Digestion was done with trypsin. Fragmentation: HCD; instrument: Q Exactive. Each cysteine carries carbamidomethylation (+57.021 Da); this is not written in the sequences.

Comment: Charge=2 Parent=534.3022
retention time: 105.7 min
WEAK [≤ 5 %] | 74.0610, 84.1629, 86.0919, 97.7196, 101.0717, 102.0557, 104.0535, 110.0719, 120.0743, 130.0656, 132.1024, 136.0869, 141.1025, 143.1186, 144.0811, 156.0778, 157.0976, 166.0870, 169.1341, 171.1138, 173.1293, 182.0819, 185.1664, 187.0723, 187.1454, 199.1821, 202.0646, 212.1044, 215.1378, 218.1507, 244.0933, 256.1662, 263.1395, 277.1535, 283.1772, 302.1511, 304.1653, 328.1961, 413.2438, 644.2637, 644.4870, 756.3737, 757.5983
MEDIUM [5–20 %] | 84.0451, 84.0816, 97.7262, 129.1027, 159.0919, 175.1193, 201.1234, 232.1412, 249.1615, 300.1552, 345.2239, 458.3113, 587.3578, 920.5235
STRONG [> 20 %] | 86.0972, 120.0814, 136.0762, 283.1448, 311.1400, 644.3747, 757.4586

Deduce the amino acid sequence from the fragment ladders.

For precursor m/z 534.3022 and charge 2+: neutral mass 1066.590 Da.

Stepping through the y ions from the C-terminus, beginning from water plus a proton (19.018):
y1 175.1193: +156.1015 = R
y2 232.1412: +57.0219 = G
y3 345.2239: +113.0827 = L/I
y4 458.3113: +113.0874 = L/I
y5 587.3578: +129.0465 = E
y6 644.3747: +57.0169 = G
y7 757.4586: +113.0839 = L/I
y8 920.5235: +163.0649 = Y
Gap between the last y ion and the whole peptide (MH+): 147.07 = F

The matching peptide is FYIGEIIGR; 1066.581 Da is its calculated mass. The ladders do not distinguish L from I.

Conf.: very high
What each peak is:
ion	m/z
imm(E-H2O)	84.0451
imm(L/I)	86.0972
imm(E)	102.0557
imm(F)	120.0814
imm(Y)	136.0762
internal IG-CO	143.1186
internal IG	171.1138
y1	175.1193
internal GE	187.0723
y2	232.1412
internal YI-CO	249.1615
internal YI	277.1535
a2	283.1448
internal IGE	300.1552
b2	311.1400
y3-NH3	328.1961
y3	345.2239
internal IGEI	413.2438
y4	458.3113
y5	587.3578
y6	644.3747
y7	757.4586
y8	920.5235